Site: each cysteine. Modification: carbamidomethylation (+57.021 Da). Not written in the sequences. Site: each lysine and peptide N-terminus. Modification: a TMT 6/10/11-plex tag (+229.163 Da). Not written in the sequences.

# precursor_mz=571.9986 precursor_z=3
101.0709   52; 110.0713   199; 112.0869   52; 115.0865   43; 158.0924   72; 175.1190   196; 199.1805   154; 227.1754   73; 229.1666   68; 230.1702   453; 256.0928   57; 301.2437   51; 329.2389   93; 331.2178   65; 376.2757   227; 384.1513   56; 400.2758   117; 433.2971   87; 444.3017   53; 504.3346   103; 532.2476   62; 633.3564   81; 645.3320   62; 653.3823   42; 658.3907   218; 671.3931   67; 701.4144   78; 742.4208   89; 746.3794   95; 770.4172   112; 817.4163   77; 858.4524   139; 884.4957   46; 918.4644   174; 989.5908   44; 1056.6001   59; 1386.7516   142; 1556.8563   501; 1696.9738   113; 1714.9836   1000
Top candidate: VAPSSAASRPVLSSR
Posterior probability: 90%
Modified residues: only the fixed ones
Elemental formula: C70[13C]4H129N22[15N]O23
Theoretical neutral mass: 1712.9736 Da
Protein: AP-4 complex subunit mu-1 (AP4M1, O00189)
Order taken from the database: P3-S5, A6-R9, P10-S14
Ions assigned:
101.0709   52 = ?; 110.0713   199 = ?; 112.0869   52 = imm(R-NH3); 115.0865   43 = ?; 158.0924   72 = y1-NH3; 175.1190   196 = y1; 199.1805   154 = ?; 227.1754   73 = ?; 229.1666   68 = ?; 230.1702   453 = whole tag; 256.0928   57 = ?; 301.2437   51 = a1; 329.2389   93 = b1; 331.2178   65 = ?; 376.2757   227 = ?; 384.1513   56 = ?; 400.2758   117 = b2; 433.2971   87 = ?; 444.3017   53 = ?; 504.3346   103 = ?; 532.2476   62 = ?; 633.3564   81 = ?; 645.3320   62 = ?; 653.3823   42 = b5-H2O; 658.3907   218 = y6; 671.3931   67 = b5; 701.4144   78 = ?; 742.4208   89 = ?; 746.3794   95 = ?; 770.4172   112 = ?; 817.4163   77 = ?; 858.4524   139 = ?; 884.4957   46 = y8-NH3; 918.4644   174 = ?; 989.5908   44 = ?; 1056.6001   59 = b9; 1386.7516   142 = ?; 1556.8563   501 = ?; 1696.9738   113 = ?; 1714.9836   1000 = ?

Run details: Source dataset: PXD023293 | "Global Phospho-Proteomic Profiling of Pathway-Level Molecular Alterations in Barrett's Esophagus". Sample source (organism): Homo sapiens. Sample details: material: esophageal biopsy; multiplexed: Barrett's esophagus, paired adjacent normal and non-Barrett's control biopsies. The protease used was trypsin. Source instrument: Q Exactive HF-X. Where isotope peaks gave a fragment's charge, it was converted to its singly charged m/z.